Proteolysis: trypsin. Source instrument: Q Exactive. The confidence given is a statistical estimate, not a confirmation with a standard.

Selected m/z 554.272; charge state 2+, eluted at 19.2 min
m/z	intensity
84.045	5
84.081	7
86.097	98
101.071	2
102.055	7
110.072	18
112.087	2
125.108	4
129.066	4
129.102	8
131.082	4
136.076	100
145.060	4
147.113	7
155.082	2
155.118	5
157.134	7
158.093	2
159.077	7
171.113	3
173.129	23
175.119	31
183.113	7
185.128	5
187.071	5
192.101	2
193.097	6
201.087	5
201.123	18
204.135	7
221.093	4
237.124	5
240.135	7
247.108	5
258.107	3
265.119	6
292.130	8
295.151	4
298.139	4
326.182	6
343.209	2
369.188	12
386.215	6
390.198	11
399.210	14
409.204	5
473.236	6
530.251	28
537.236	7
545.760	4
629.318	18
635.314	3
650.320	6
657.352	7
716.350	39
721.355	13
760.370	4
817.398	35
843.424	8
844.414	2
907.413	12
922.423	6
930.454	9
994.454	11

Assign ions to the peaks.
147.113 [y_1], 204.135 [y_2], 390.198 [y_4], 537.236 [y_5], 650.320 [y_6], 721.355 [y_7], 907.413 [y_9], 994.454 [y_10], 201.123 [b_2], 129.102 [y_1-H2O], 473.236 [y_5-CH4SO], 657.352 [y_7-CH4SO], 843.424 [y_9-CH4SO], 930.454 [y_10-CH4SO], 183.113 [b_2-H2O], 240.135 [b_3-H2O], 173.129 [a_2], 545.760 [p-NH3^2+], 258.107 [GEA internal], 84.045 [immonium E-H2O], 84.081 [immonium K-NH3], 86.097 [immonium L/I], 102.055 [immonium E]

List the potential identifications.
LSGEALM[+15.9949]GEGK (0.99)

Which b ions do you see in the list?
b2.